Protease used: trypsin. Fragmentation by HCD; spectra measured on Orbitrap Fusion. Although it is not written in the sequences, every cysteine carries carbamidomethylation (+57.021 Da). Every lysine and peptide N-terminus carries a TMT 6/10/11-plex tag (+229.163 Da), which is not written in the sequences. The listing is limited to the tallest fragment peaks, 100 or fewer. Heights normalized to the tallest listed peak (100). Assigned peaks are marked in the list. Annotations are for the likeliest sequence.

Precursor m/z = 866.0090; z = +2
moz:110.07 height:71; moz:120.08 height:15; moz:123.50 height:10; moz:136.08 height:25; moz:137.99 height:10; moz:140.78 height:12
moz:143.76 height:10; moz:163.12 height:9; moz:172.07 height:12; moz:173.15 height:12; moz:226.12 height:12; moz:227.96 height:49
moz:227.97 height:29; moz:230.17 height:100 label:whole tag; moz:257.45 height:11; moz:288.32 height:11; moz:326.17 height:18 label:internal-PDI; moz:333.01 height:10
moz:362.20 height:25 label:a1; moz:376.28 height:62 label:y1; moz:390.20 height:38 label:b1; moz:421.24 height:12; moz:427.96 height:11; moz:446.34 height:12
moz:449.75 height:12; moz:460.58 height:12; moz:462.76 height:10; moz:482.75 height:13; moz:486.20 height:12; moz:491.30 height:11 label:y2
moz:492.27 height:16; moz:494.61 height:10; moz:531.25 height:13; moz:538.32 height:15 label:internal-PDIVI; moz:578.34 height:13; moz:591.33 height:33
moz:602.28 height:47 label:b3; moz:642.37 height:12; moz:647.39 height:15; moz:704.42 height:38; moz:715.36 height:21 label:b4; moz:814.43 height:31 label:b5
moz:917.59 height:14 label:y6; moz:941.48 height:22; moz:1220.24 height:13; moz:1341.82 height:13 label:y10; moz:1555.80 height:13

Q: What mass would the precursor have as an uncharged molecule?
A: That works out to 1730.003 Da: (m/z − 1.00728) × 2.

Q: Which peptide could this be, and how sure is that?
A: CPDIVITLVDK
Est. probability: 99%
Alternative assignments: none

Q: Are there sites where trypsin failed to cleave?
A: No, none.